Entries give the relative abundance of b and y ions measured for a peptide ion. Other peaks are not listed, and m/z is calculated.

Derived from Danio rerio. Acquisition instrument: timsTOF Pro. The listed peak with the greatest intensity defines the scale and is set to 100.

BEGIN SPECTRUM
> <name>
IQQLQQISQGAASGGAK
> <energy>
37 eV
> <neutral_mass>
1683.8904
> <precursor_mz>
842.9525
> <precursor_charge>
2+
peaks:
[242.150 34](b2) [332.193 88](y4) [370.208 100](b3)
[419.225 88](y5) [483.293 20](b4) [490.262 57](y6)
[611.351 71](b5) [618.321 80](y8) [739.410 32](b6)
[746.379 54](y9) [833.411 18](y10) [852.494 20](b7)
[939.526 16](b8) [946.495 23](y11) [1202.612 59](y13)
END SPECTRUM

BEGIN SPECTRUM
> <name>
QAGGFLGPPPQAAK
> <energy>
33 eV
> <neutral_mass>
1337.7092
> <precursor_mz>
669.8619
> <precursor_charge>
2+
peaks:
[257.124 36](b3) [314.146 61](b4) [461.214 16](b5)
[514.298 95](y5) [574.298 43](b6) [611.351 45](y6)
[631.320 20](b7) [708.404 100](y7) [728.373 71](b8)
[765.425 16](y8) [825.425 32](b9) [878.509 80](y9)
[1082.599 45](y11) [1139.621 16](y12)
END SPECTRUM

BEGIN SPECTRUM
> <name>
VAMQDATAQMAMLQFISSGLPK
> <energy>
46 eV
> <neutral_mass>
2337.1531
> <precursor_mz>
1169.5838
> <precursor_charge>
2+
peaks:
[244.166 69](y2) [302.153 100](b3) [357.250 24](y3)
[414.271 96](y4) [430.212 53](b4) [501.303 53](y5)
[545.239 82](b5) [588.335 27](y6) [616.276 27](b6)
[701.419 20](y7) [717.324 84](b7) [788.361 40](b8)
[848.488 96](y8) [916.419 42](b9) [1047.460 87](b10)
[1089.630 53](y10) [1118.497 89](b11) [1220.671 96](y11)
[1291.708 76](y12)
END SPECTRUM

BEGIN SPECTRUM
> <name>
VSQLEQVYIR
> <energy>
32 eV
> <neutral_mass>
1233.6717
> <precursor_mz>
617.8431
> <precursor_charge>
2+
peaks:
[288.203 33](y2) [315.166 19](b3) [428.250 14](b4)
[451.266 56](y3) [550.335 100](y4) [557.293 9](b5)
[678.393 61](y5) [685.352 4](b6) [784.420 4](b7)
[807.436 79](y6) [920.520 63](y7) [947.483 4](b8)
[1048.579 24](y8) [1135.611 18](y9)
END SPECTRUM

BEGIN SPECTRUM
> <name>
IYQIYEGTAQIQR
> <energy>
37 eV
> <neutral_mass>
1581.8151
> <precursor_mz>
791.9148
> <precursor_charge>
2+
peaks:
[277.155 95](b2) [303.178 80](y2) [405.213 83](b3)
[416.262 87](y3) [518.297 78](b4) [544.320 37](y4)
[615.357 55](y5) [681.361 35](b5) [716.405 35](y6)
[773.426 90](y7) [810.403 15](b6) [902.469 100](y8)
[968.472 18](b8) [1039.510 30](b9) [1065.532 15](y9)
[1178.616 32](y10) [1306.675 17](y11) [1469.738 67](y12)
END SPECTRUM

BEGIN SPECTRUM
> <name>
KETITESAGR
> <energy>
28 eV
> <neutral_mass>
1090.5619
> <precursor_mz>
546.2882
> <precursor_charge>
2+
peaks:
[258.145 68](b2) [359.193 53](b3) [390.210 45](y4)
[519.252 28](y5) [620.300 100](y6) [733.384 61](y7)
[834.432 78](y8) [963.474 30](y9)
END SPECTRUM

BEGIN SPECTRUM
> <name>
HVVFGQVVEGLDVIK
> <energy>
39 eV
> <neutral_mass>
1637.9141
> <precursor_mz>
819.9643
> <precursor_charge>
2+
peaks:
[237.135 72](b2) [260.197 62](y2) [336.203 89](b3)
[359.265 49](y3) [474.292 81](y4) [483.271 14](b4)
[540.293 10](b5) [587.376 34](y5) [644.398 43](y6)
[668.352 49](b6) [767.420 69](b7) [773.440 38](y7)
[866.488 62](b8) [872.509 100](y8) [971.577 23](y9)
[995.531 74](b9) [1052.552 53](b10) [1099.636 42](y10)
[1156.657 81](y11) [1165.636 10](b11) [1280.663 39](b12)
[1303.726 45](y12) [1379.732 33](b13) [1402.794 10](y13)
[1492.816 40](b14) [1501.862 44](y14)
END SPECTRUM

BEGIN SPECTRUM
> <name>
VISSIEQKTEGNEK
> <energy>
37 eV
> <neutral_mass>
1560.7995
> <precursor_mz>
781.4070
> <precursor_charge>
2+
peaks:
[213.160 49](b2) [276.155 24](y2) [300.192 6](b3)
[387.224 38](b4) [390.198 48](y3) [447.220 100](y4)
[500.308 30](b5) [576.262 39](y5) [629.350 43](b6)
[677.310 75](y6) [757.409 12](b7) [805.405 98](y7)
[885.504 5](b8) [933.464 69](y8) [986.552 27](b9)
[1062.506 65](y9) [1115.594 24](b10) [1172.616 42](b11)
[1175.590 35](y10) [1262.622 13](y11) [1286.659 6](b12)
[1349.654 12](y12) [1415.701 25](b13)
END SPECTRUM